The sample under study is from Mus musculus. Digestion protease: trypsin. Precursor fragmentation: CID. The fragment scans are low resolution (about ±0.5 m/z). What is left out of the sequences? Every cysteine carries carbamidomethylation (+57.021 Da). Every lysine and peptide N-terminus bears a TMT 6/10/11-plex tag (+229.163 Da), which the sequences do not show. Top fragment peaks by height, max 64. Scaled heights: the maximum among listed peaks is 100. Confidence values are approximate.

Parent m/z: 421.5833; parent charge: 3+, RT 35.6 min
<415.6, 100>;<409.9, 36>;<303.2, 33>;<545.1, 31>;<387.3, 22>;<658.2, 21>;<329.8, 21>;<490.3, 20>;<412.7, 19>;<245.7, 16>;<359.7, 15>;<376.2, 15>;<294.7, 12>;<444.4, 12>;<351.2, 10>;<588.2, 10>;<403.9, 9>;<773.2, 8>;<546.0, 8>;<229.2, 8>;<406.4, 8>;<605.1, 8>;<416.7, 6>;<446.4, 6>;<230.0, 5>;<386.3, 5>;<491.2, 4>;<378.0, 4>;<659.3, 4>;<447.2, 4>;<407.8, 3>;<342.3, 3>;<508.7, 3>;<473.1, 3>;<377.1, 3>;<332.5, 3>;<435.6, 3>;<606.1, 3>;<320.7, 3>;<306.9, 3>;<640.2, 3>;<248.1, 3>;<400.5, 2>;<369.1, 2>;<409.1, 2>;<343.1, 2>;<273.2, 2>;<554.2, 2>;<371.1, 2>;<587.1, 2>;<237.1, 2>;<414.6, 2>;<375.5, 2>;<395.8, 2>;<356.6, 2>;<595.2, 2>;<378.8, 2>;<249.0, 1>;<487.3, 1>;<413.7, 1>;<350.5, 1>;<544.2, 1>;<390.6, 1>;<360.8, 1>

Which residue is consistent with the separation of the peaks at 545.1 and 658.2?
The difference is 113.1, which corresponds to leucine or isoleucine (L/I), residue mass 113.1.

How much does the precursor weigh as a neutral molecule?
It is 1261.728 Da, since (m/z − 1.00728) × 3 gives that value.

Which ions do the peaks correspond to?
y1 +K = 376.2; y2 +N = 490.3; y2++ = 245.7; y3 +D = 605.1; y3++ = 303.2; y4++ +I = 359.7; b3 +SVE = 545.1; b4 +I = 658.2; b4++ = 329.8; b5 +D = 773.2; b5++ = 387.3; b6++ +N = 444.4; y3-NH3 = 588.2; b4-H2O = 640.2; p-H2O+++ = 415.6; y1 isotope = 377.1; y2 isotope = 491.2; b3 isotope = 546.0; y3 isotope = 606.1; b4 isotope = 659.3

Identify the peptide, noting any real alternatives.
SVEIDNK
How sure: confident, 98%

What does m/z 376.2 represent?
m/z 376.2 is y1: the last residue (K), charge 1+.